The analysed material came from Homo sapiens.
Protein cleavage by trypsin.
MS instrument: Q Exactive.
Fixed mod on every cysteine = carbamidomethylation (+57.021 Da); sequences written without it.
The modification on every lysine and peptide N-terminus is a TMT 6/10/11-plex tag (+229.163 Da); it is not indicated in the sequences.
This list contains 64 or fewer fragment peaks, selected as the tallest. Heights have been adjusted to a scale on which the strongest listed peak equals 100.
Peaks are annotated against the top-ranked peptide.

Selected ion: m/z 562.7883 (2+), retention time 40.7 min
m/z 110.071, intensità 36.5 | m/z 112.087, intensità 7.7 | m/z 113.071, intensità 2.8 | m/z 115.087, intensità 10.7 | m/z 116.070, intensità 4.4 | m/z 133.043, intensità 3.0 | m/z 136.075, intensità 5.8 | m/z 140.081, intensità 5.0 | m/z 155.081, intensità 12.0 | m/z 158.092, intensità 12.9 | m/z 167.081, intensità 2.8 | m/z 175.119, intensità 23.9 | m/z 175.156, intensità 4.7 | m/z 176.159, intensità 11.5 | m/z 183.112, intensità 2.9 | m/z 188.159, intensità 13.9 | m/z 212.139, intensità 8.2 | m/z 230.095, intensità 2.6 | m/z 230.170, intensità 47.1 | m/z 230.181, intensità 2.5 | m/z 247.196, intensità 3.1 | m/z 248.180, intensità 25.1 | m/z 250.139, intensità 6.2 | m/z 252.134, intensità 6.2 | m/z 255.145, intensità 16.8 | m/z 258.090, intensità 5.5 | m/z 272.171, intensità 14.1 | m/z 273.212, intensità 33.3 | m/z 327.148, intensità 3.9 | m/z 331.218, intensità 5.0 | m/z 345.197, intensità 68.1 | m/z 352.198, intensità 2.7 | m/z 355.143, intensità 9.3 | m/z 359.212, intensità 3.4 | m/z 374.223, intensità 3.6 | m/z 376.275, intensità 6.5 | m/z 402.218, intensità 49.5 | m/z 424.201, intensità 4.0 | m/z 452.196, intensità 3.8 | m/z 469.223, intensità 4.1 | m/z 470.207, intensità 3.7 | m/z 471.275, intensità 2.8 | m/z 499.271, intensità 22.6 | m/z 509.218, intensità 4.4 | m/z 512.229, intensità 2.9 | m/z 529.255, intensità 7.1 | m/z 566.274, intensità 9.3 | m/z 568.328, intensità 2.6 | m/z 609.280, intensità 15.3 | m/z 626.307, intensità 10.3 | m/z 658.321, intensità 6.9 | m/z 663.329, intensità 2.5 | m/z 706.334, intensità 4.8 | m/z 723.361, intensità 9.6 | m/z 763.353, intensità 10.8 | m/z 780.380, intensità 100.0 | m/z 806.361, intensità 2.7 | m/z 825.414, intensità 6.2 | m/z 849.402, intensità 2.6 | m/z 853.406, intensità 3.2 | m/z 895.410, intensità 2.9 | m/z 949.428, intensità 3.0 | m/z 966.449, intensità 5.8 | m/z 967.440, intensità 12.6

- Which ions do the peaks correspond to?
  175.119 (y(1) +R), 272.171 (y(2) +P), 529.255 (y(4) +PC), 626.307 (y(5) +P), 723.361 (y(6) +P), 780.380 (y(7) +G), 345.197 (b(1) +N(+0.98)), 402.218 (b(2) +G), 499.271 (b(3) +P), 853.406 (b(6) +PPC), 158.092 (y(1)-NH3), 255.145 (y(2)-NH3), 512.229 (y(4)-NH3), 609.280 (y(5)-NH3), 706.334 (y(6)-NH3), 763.353 (y(7)-NH3), 374.223 (a(2)), 471.275 (a(3)), 825.414 (a(6)), 155.081 (int(GP)), 230.095 (int(PC-CO)), 252.134 (int(GPP)), 258.090 (int(PC)), 355.143 (int(PPC)), 452.196 (int(PPPC)), 112.087 (imm(R-NH3)), 133.043 (imm(C(cam))), 230.170 (intact tag)

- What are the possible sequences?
  N(+0.98)GPPPCPR, secure, 99%

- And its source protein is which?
  Host cell factor 1 (HCFC1, P51610), residues 130 to 137.